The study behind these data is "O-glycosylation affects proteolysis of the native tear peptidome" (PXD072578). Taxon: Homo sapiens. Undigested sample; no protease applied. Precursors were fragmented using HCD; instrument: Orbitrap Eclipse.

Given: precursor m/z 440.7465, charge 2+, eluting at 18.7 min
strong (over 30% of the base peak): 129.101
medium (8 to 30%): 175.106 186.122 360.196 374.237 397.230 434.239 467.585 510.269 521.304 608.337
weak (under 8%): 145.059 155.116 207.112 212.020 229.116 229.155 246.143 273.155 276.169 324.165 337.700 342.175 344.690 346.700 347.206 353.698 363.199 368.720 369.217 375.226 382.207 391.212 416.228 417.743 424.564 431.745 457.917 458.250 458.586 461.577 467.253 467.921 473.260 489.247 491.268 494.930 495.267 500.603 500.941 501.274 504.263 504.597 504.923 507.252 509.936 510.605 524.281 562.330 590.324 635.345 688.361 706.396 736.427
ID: SGKSFKAGV (0.99)
Theoretical neutral mass: 879.4814 Da
Mass error: -3.4 ppm
Protein: Antileukoproteinase (SLPI, P03973)
Location: 26-34
Order not shown by the fragments: none
Fragment matches: b2 = 145.06; y2 = 175.11; y3 = 246.14; b3 = 273.16; b4-H2O = 342.18; b7-H2O²⁺ = 344.69; internal FKA = 347.21; b7²⁺ = 353.70; internal KSF = 363.20; y7²⁺ = 368.72; y4 = 374.24; b8²⁺ = 382.21; y8²⁺ = 397.23; p-H2O²⁺ = 431.75; internal SFKA = 434.24; b5-H2O = 489.25; b5 = 507.25; y5 = 521.30; y6-H2O = 590.32; y6 = 608.34; b6 = 635.35; b7-H2O = 688.36; b7 = 706.40; y7 = 736.43